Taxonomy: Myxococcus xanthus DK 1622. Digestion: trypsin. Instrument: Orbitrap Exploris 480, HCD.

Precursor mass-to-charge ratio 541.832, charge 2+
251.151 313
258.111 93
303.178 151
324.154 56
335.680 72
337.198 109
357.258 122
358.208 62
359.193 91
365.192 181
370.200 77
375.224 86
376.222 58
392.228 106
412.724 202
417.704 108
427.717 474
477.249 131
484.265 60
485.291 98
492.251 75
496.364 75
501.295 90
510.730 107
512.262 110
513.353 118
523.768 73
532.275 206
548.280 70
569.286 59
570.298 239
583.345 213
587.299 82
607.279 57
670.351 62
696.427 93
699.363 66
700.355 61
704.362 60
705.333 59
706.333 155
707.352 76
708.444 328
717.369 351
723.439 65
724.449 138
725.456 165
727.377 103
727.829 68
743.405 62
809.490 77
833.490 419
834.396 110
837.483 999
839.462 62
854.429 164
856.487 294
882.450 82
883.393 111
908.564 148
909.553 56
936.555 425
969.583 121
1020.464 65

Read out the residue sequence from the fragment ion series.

Since the precursor at m/z 541.832 has charge 2+, its neutral mass is 1081.649 Da.

The y series goes from the C-terminus, and its starting value is water plus a proton (19.018):
y ion 375.224: +356.206 = a gap, left open
y ion 587.299: +212.075 = a gap that fits D + P (order open)
y ion 743.405: +156.106 = R
y ion 856.487: +113.082 = L/I
y ion 969.583: +113.096 = L/I
Last y ion to whole peptide (MH+): 113.07 = L/I

b series, reading in from the N-terminus, initial value a proton (1.007):
b ion 496.364: +495.357 = a gap, left open
b ion 708.444: +212.080 = a gap that fits D + P (order open)
b ion 837.483: +129.039 = E
b ion 936.555: +99.072 = V
Last b ion to whole peptide (MH+, less water): 128.09 = K

Putting the steps together: LLLR<gap 212.080>EVK. This is not a full sequence. Any L could be I.

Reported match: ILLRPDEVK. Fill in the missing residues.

212.080: PD, 212.080 by calculation
The whole peptide comes to 1081.650 Da, against 1081.649 measured.

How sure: high
Annotation: 375.22 is y3, 485.29 is y8(2+), 496.36 is b4, 569.29 is y5-H2O, 587.30 is y5, 708.44 is b6, 743.41 is y6, 809.49 is a7, 837.48 is b7, 839.46 is y7-NH3, 856.49 is y7, 936.56 is b8, 969.58 is y8